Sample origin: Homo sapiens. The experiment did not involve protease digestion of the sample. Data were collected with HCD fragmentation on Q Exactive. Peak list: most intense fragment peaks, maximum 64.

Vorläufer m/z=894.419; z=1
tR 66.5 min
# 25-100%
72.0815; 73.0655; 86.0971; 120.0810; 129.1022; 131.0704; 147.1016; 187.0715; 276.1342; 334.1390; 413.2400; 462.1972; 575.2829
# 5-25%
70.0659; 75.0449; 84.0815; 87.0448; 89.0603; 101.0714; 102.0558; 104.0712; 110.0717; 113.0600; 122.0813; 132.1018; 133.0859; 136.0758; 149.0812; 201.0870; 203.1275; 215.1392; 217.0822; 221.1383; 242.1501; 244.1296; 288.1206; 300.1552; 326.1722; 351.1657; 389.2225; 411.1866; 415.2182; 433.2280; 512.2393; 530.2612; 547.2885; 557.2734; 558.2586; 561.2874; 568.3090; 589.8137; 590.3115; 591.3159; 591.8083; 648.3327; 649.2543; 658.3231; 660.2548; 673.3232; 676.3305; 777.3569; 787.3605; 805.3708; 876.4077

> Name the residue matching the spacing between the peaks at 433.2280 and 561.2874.
The peaks are 128.0594 apart, matching glutamine (Q) with residue mass 128.0586.

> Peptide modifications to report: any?
No, none to report.

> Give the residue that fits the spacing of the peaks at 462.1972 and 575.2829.
The separation is 113.0857, consistent with leucine or isoleucine (L/I) at residue mass 113.0841.

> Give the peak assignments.
86.0971 immonium L/I; 120.0810 immonium F; 575.2829 b5+; 187.0715 b2+; 334.1390 b3+; 462.1972 b4+; 787.3605 b7-H2O+; 676.3305 b6+; 547.2885 a5+; 658.3231 b6-H2O+; 558.2586 b5-NH3+; 101.0714 immonium Q; 876.4077 parent-H2O+; 805.3708 b7+; 648.3327 a6+; 433.2280 y4+; 557.2734 b5-H2O+; 102.0558 immonium E; 201.0870 y2-H2O+; 561.2874 y5+; 415.2182 y4-H2O+

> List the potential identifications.
GEFQLTEA 99%

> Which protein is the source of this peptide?
Transmembrane protein 131-like (TMEM131L, A2VDJ0), residues 653 to 660.

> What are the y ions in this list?
y4 and y5.

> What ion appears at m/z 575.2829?
The ion at m/z 575.2829 is b5+, corresponding to the first 5 residues (GEFQL), charge 1+.

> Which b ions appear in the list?
b2, b3, b4, b5, b6 and b7.